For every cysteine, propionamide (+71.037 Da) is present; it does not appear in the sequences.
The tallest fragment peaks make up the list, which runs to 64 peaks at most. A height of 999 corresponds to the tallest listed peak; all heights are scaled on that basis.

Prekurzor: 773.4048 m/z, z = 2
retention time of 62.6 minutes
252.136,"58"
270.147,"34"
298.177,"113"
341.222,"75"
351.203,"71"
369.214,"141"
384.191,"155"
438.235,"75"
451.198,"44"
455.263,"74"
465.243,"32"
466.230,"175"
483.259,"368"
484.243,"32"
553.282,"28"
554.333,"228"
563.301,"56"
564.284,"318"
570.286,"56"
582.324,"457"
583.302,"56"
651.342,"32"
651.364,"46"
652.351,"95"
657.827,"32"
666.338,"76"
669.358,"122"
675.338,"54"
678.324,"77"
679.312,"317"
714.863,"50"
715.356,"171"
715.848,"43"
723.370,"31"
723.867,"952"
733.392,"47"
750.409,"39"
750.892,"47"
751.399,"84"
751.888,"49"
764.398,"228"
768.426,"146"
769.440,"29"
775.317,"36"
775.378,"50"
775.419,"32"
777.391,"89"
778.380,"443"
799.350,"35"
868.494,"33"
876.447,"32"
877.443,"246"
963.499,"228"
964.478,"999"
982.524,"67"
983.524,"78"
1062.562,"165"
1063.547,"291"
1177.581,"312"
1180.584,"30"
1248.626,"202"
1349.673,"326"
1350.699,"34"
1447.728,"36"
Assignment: no peptide assigned

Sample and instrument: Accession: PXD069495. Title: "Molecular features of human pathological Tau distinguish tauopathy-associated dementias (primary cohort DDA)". This one is from Homo sapiens. The sample: material: cerebral cortex; clinical group: chronic traumatic encephalopathy; extract: sarkosyl-insoluble fraction. Digested with trypsin. What were the spectra measured on? timsTOF Pro.